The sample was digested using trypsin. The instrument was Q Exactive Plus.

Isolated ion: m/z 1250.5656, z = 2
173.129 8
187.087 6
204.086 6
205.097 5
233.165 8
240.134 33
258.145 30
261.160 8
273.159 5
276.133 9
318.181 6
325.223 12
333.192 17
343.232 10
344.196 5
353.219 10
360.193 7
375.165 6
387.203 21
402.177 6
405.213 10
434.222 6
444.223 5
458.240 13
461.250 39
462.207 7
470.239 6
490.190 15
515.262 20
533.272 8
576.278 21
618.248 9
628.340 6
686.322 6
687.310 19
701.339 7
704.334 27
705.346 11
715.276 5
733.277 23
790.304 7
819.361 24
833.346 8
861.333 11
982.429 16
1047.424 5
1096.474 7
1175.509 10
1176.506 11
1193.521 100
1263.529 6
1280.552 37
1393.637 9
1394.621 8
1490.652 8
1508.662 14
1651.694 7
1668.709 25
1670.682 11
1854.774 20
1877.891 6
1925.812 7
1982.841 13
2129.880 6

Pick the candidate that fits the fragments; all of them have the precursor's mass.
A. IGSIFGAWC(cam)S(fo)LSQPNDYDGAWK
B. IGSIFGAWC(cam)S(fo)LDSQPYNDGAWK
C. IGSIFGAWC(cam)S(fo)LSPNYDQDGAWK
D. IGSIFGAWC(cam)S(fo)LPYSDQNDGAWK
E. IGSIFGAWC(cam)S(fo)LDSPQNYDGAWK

It is C, IGSIFGAWC(cam)S(fo)LSPNYDQDGAWK.

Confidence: 90%
Fragment ions: 333.192: y2 | 461.250: y4 | 576.278: y5 | 704.334: y6 | 819.361: y7 | 982.429: y8 | 1096.474: y9 | 1193.521: y10 | 1280.552: y11 | 1393.637: y12 | 1508.662: y13 | 1668.709: y14 | 1854.774: y15 | 1925.812: y16 | 1982.841: y17 | 258.145: b3 | 387.203: y3-NH3 | 444.223: y4-NH3 | 686.322: y6-H2O | 687.310: y6-NH3 | 1175.509: y10-H2O | 1263.529: y11-NH3 | 1490.652: y13-H2O | 240.134: b3-H2O | 353.219: b4-H2O | 628.340: b7-H2O | 205.097: int(FG) | 233.165: int(IF-CO) | 261.160: int(IF) | 276.133: int(FGA) | 318.181: int(IFG) | 375.165: int(PNY) | 405.213: int(GSIF) | 490.190: int(PNYD) | 618.248: int(PNYDQ) | 733.277: int(PNYDQD) | 1176.506: y10-H2O isotope